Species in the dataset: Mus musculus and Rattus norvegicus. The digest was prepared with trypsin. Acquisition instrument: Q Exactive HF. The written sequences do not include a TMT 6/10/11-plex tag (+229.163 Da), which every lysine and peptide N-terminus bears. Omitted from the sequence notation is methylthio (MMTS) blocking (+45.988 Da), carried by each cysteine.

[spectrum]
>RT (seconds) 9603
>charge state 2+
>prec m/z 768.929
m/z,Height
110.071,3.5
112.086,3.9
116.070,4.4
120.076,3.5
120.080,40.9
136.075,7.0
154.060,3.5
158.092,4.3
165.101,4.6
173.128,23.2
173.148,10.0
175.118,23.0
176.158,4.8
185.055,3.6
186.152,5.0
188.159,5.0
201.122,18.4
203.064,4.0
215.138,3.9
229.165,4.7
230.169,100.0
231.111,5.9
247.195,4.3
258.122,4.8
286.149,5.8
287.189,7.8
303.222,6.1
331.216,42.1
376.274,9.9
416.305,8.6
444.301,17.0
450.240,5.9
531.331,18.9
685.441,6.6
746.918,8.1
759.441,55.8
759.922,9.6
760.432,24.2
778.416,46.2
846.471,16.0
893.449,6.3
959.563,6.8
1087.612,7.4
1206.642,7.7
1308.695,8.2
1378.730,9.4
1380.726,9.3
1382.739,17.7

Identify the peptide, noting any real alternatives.
TLSIDSIQFQR (prob. 0.99)

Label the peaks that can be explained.
175.118 y1 +R, 450.240 y3 +FQ, 778.416 y6 +SIQ, 893.449 y7 +D, 1206.642 y10 +LSI, 331.216 b1 +T, 444.301 b2 +L, 531.331 b3 +S, 759.441 b5 +ID, 846.471 b6 +S, 959.563 b7 +I, 1087.612 b8 +Q, 158.092 y1-NH3, 286.149 y2-NH3, 303.222 a1, 416.305 a2, 759.922 parent-H2O(2+), 173.128 int LS-CO, 185.055 int DS-H2O, 201.122 int LS, 203.064 int DS, 112.086 imm R-NH3, 120.080 imm F, 230.169 cleaved tag

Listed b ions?
b1, b2, b3, b5, b6, b7 and b8.

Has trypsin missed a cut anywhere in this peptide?
No missed cleavages.